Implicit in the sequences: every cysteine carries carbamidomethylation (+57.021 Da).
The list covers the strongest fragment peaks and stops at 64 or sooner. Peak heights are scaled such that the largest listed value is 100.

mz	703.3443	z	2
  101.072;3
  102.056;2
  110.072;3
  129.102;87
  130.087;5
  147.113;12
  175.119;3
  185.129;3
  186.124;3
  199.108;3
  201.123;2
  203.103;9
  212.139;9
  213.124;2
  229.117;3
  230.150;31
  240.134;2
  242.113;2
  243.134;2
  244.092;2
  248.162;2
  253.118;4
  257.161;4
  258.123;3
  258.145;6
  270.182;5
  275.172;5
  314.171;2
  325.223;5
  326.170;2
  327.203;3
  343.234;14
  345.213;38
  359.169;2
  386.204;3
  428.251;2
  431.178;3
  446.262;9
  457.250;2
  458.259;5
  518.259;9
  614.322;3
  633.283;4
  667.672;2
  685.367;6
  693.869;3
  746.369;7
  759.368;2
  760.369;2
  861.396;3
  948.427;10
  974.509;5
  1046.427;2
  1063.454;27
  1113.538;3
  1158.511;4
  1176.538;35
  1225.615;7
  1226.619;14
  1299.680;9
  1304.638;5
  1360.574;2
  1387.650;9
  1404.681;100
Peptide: TKIDSDLDNEQK (secure)
PTMs: none; Formula: C57H96N16O25; Precursor error: +0.6 ppm; Backbone bonds with an ion: 10 of 11; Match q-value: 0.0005; Residues whose order the peaks leave open: N9-E10
Peaks accounted for: 101.072 Q immonium, 102.056 E immonium, 129.102 y1-H2O, 130.087 y1-NH3, 147.113 y1, 212.139 b2-H2O, 213.124 b2-NH3, 230.150 b2, 257.161 y2-H2O, 258.145 y2-NH3, 275.172 y2, 325.223 b3-H2O, 343.234 b3, 386.204 y3-H2O, 431.178 int IDSD, 458.259 b4, 518.259 y4, 633.283 y5, 746.369 y6, 861.396 y7, 948.427 y8, 1046.427 y9-NH3, 1063.454 y9, 1176.538 y10, 1304.638 y11

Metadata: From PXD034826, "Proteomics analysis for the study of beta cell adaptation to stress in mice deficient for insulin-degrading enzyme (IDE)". Sample source (organism): Mus musculus. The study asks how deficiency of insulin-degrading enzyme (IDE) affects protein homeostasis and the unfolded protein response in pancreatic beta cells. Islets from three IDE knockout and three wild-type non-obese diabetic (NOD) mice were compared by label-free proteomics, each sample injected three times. Sample details: strain: NOD; material: pancreatic islets. Protein cleavage by trypsin. Instrument | timsTOF. Fragment peaks have been charge-reduced to 1+ wherever their charge could be determined.